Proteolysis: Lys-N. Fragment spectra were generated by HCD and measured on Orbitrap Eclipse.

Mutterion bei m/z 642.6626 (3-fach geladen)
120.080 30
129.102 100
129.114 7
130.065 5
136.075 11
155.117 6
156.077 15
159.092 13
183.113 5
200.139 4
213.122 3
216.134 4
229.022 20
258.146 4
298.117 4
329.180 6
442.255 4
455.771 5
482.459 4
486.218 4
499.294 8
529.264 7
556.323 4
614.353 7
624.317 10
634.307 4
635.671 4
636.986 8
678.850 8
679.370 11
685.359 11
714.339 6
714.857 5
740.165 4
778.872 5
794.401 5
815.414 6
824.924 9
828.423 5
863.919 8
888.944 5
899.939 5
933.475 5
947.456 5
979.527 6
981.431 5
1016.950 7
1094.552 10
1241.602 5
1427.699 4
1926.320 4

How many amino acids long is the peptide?
Number of residues: 17.

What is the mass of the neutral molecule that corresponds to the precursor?
1924.966 Da. Working: subtract the proton mass 1.00728 from the m/z, then multiply by 3.

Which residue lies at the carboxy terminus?
L/I, that is, leucine or isoleucine.

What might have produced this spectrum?
KAAVEWFDGKDFQGSKL - confident

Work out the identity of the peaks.
y6: 679.370
y7: 794.401
y9: 979.527
y10: 1094.552
y11: 1241.602
y12: 1427.699
y12++: 714.339
y13++: 778.872
y14++: 828.423
y15++: 863.919
b2: 200.139
b5: 499.294
b6: 685.359
b8: 947.456
b11++: 624.317
y5-NH3++: 258.146
b2-NH3: 183.113
b7-NH3: 815.414
b16-H2O++: 888.944
precursor-NH3+++: 636.986
imm(F): 120.080
imm(W): 159.092

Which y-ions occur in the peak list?
y6, y7, y9, y10, y11, y12, y13, y14 and y15.